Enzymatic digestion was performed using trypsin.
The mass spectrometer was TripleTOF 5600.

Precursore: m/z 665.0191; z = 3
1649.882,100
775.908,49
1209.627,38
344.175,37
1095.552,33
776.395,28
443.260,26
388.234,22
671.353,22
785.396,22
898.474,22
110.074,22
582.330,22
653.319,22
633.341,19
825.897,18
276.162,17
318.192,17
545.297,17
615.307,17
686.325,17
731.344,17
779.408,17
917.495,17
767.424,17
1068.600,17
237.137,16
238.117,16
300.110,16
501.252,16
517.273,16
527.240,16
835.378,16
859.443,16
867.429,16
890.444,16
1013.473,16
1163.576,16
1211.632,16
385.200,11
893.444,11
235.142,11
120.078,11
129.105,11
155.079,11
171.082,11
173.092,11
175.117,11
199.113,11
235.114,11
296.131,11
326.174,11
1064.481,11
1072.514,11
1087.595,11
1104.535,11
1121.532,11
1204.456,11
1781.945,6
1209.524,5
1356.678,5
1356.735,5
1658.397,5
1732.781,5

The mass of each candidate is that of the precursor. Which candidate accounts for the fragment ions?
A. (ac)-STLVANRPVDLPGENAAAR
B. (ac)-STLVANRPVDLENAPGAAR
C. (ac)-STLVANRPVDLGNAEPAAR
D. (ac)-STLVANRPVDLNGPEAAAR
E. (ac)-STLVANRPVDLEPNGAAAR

Answer D: (ac)-STLVANRPVDLNGPEAAAR.

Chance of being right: 99%
Annotated peaks: 175.117 y1; 388.234 y4; 517.273 y5; 671.353 y7; 785.396 y8; 898.474 y9; 1209.627 y12; 775.908 y15²⁺; 1649.882 y16; 344.175 b3; 1095.552 y11-NH3; 326.174 b3-H2O